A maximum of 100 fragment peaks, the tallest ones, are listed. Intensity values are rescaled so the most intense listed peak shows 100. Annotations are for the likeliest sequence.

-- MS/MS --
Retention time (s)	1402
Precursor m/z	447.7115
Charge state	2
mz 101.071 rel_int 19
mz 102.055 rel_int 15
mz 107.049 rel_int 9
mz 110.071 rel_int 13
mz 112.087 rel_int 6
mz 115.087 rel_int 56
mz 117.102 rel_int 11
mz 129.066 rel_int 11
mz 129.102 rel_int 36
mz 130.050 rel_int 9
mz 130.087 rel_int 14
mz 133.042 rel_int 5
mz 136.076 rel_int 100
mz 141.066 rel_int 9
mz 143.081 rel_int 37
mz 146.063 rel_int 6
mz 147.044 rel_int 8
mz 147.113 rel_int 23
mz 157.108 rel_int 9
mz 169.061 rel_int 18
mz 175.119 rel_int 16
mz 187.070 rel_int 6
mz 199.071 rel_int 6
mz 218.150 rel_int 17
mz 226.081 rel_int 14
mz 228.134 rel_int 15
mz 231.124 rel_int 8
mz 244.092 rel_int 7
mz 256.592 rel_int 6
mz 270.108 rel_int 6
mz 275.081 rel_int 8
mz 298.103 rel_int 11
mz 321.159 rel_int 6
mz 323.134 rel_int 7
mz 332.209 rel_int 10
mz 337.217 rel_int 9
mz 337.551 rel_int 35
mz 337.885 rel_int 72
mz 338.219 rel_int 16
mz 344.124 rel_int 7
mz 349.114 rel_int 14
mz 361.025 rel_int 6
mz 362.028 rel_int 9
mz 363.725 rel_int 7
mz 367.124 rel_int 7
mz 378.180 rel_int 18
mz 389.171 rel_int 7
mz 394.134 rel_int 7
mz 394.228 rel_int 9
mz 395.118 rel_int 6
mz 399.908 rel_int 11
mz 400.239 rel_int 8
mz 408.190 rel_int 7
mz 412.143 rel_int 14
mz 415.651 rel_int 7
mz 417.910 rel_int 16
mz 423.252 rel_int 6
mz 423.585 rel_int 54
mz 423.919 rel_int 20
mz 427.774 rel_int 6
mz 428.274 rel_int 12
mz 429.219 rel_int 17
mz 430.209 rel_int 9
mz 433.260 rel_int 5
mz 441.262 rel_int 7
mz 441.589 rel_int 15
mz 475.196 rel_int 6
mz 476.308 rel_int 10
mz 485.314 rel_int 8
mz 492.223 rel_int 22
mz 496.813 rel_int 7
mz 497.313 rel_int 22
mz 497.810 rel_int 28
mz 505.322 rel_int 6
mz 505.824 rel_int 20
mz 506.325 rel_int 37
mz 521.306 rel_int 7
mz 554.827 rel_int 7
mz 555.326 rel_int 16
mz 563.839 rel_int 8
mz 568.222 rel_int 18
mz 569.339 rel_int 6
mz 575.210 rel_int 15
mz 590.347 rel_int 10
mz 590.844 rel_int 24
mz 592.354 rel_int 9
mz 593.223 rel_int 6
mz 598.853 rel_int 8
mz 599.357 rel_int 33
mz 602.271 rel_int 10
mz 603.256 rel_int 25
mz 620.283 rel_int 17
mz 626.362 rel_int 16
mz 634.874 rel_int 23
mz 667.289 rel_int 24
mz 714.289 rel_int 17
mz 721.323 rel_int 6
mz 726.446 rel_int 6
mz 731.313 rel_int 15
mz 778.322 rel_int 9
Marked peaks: imm Q at 101.071 | y1-H2O at 129.102 | y1-NH3 at 130.087 | imm C(cam) at 133.042 | y1 at 147.113 | b2 at 228.134 | y2 at 321.159 | y6-H2O(2+) at 389.171 | y3 at 408.190 | y4 at 568.222 | y5 at 667.289 | y6-NH3 at 778.322
Interpretation: VQVC[+57.0215]SC[+71.0371]K (0.40)

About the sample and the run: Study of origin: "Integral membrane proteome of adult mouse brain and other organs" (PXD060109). Origin (species): Mus musculus. The sample: genotype: wild type; material: heart; extract: integral membrane fraction (carbonate-extracted); time: adult. Digested with trypsin.